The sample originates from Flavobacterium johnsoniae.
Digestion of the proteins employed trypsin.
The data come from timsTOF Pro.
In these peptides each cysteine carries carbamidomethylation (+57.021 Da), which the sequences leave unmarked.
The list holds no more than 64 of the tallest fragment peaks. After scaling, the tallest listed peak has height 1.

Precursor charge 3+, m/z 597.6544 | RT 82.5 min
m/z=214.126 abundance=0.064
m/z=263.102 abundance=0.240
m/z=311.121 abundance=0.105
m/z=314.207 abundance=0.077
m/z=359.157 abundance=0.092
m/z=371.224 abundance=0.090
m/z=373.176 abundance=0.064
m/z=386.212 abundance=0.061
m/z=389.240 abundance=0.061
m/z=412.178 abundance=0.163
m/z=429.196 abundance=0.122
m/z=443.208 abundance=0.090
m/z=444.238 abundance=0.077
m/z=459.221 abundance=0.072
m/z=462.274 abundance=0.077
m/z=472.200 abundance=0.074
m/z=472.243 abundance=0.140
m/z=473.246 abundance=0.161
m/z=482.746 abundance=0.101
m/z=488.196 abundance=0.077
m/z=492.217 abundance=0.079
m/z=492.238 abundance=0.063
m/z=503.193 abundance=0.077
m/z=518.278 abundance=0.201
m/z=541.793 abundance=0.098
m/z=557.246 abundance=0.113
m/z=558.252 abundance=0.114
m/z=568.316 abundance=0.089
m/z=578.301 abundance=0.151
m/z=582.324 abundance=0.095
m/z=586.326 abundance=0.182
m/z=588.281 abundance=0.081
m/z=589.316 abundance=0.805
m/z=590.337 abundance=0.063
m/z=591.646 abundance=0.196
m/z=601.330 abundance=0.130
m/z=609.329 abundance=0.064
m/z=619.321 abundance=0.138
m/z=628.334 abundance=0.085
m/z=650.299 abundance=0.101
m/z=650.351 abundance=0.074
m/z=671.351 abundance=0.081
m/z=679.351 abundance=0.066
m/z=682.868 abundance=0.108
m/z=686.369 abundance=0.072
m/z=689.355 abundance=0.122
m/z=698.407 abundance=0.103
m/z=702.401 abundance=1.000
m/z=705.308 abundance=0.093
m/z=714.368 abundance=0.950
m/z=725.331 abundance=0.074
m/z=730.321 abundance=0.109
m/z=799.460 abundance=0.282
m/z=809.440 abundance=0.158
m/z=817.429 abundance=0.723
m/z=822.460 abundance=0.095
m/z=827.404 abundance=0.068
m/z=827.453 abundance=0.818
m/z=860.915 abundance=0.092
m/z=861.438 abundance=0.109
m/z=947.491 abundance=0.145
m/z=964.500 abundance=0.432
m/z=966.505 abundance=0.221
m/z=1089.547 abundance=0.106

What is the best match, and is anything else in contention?
DKDILEIFDLAEEIK (confidence 0.99)

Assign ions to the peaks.
  702.401 y6+
  714.368 b6+
  827.453 b7+
  589.316 y5+
  817.429 y7+
  964.500 y8+
  799.460 a7+
  263.102 int. FD
  518.278 y4+
  591.646 precursor-H2O+++
  809.440 b7-H2O+
  472.243 b4+
  429.196 int. DLAE
  1089.547 b9+
  359.157 b3+
  371.224 y3-H2O+
  628.334 b11-H2O++
  686.369 a6+
  389.240 y3+

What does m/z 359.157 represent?
m/z 359.157, ion b3+, the first 3 residues (DKD), charge 1+.